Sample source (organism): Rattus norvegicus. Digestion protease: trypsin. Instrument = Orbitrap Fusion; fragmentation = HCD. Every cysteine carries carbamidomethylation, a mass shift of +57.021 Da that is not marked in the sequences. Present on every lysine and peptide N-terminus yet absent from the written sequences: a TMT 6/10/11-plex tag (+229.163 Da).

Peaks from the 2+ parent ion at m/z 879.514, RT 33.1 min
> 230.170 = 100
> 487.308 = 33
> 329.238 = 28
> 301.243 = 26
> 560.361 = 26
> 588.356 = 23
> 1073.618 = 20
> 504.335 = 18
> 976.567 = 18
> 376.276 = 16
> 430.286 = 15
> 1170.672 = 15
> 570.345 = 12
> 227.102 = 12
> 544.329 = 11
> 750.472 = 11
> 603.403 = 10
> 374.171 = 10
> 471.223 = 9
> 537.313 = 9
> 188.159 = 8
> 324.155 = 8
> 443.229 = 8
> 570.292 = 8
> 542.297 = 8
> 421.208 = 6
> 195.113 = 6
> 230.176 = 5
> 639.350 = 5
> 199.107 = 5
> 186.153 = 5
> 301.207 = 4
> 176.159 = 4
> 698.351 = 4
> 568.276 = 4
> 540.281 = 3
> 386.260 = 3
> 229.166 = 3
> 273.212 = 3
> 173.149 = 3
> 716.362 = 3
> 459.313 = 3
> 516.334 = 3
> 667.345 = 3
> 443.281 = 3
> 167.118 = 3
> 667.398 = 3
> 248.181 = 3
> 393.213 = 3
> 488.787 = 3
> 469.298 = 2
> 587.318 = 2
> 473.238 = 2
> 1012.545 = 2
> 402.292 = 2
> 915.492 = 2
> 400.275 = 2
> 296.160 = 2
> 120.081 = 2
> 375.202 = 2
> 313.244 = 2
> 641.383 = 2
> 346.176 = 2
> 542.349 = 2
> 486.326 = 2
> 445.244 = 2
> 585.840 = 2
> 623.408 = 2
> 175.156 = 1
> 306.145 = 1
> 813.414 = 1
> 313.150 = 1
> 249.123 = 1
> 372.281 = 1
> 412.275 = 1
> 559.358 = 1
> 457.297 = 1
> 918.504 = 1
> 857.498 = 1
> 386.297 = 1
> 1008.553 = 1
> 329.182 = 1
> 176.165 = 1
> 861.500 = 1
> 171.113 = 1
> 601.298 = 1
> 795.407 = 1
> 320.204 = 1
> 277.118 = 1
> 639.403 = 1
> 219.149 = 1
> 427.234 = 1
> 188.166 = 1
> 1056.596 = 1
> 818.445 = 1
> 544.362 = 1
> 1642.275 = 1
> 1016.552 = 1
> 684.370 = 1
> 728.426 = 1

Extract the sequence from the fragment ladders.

The precursor appears at m/z 879.514 with charge 2+; its neutral mass is 1757.013 Da.

With water plus a proton (19.018) as the starting point, the y ladder from the C-terminus reads:
y1 376.276: +357.258 = K(+229.16)
y2 504.335: +128.059 = Q
y3 603.403: +99.068 = V
y4 750.472: +147.069 = F
y6 976.567: +226.095 = a mass that would fit E + P
y7 1073.618: +97.051 = P
y8 1170.672: +97.054 = P
From: last y ion; to: whole peptide (MH+); difference: 587.35 = a stretch that the mass alone does not identify

b-ion ladder, read starting at the N-terminus, from a single proton (1.007):
b1 329.238: +328.231 = V with the terminal +229.16
b2 430.286: +101.048 = T
b3 487.308: +57.022 = G
b4 588.356: +101.048 = T
b 1008.553: +420.197 = a stretch that the mass alone does not identify

Partial sequence: VTGTPP(226.095 Da)FVQK.

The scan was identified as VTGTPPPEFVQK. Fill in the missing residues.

PE accounts for the 226.095 gap (calc. 226.095).
Its calculated mass is 1757.013 Da, and the precursor gives 1757.013.

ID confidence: 0.99
What each peak is: 376.28 is y1 +K; 504.34 is y2 +Q; 603.40 is y3 +V; 750.47 is y4 +F; 976.57 is y6 +PE; 488.79 is y6++; 1073.62 is y7 +P; 537.31 is y7++; 1170.67 is y8 +P; 585.84 is y8++; 329.24 is b1 +V; 430.29 is b2 +T; 487.31 is b3 +G; 588.36 is b4 +T; 1008.55 is b8; 486.33 is y2-H2O; 1056.60 is y7-NH3; 412.28 is b2-H2O; 469.30 is b3-H2O; 570.35 is b4-H2O; 667.40 is b5-H2O; 861.50 is b7-H2O; 301.24 is a1; 402.29 is a2; 459.31 is a3; 560.36 is a4; 167.12 is internal PP-CO; 171.11 is internal TP-CO; 195.11 is internal PP; 199.11 is internal TP; 227.10 is internal PE; 249.12 is internal EF-CO; 277.12 is internal EF; 296.16 is internal TPP; 306.15 is internal PPE-H2O; 324.16 is internal PPE; 374.17 is internal PEF; 375.20 is internal FVQ; 393.21 is internal TPPP; 421.21 is internal PPPE; 471.22 is internal PPEF; 473.24 is internal PEFV; 568.28 is internal PPPEF; 570.29 is internal PPEFV; 601.30 is internal PEFVQ; 667.35 is internal PPPEFV; 698.35 is internal PPEFVQ; 120.08 is F immonium; 230.17 is tag ion